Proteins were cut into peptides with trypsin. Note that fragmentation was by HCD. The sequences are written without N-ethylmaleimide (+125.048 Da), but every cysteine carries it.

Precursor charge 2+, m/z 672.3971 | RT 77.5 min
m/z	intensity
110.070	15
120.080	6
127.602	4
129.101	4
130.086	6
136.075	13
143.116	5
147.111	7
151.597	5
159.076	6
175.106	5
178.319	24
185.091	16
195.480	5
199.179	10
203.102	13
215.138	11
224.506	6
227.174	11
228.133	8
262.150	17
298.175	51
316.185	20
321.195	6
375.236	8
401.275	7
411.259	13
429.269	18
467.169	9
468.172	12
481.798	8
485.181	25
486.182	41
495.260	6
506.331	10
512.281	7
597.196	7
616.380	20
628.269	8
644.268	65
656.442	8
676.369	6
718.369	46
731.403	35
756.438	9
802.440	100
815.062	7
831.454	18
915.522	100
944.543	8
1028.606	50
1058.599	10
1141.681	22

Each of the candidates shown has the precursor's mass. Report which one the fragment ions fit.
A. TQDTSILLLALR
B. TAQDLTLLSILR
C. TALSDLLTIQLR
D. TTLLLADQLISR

D
The b and y ions that match come to 0 for A, 0 for B, 0 for C and 11 for D.

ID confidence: near certain
Fragment ions:
175.106: a2
185.091: b2-H2O
199.179: internal LL-CO
203.102: b2
215.138: internal TL
227.174: internal LL
262.150: y2
298.175: b3-H2O
316.185: b3
375.236: y3
401.275: a4
411.259: b4-H2O
429.269: b4
616.380: y5
731.403: y6
802.440: y7
915.522: y8
1028.606: y9
1141.681: y10